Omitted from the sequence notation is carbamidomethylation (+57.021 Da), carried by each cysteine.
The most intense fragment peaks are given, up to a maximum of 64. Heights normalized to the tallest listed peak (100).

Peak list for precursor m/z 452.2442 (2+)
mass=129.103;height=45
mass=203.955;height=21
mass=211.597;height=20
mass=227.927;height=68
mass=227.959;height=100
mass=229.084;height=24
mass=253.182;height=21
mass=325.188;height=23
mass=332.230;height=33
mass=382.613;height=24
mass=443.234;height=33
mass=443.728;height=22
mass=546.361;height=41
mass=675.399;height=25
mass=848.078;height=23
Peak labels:
ion	m/z
y3	332.23
y5	546.36
y6	675.40
b2	229.08
y1-H2O	129.10
precursor-H2O 2+	443.23
precursor-NH3 2+	443.73
Ranking: {"(+42.01)-GEETIGKK": "fairly high, 90%"}
Molecular formula: C38H66N10O15
Precursor error: +3.2 ppm
Matched intensity: 43%
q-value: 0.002

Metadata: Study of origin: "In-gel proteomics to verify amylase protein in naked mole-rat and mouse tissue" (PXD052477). Organisms in this study: Mus musculus and Heterocephalus glaber. Sample details: extract: in-gel tryptic digest. The protein sample was treated with trypsin for digestion. Acquisition: HCD on Orbitrap Exploris 480.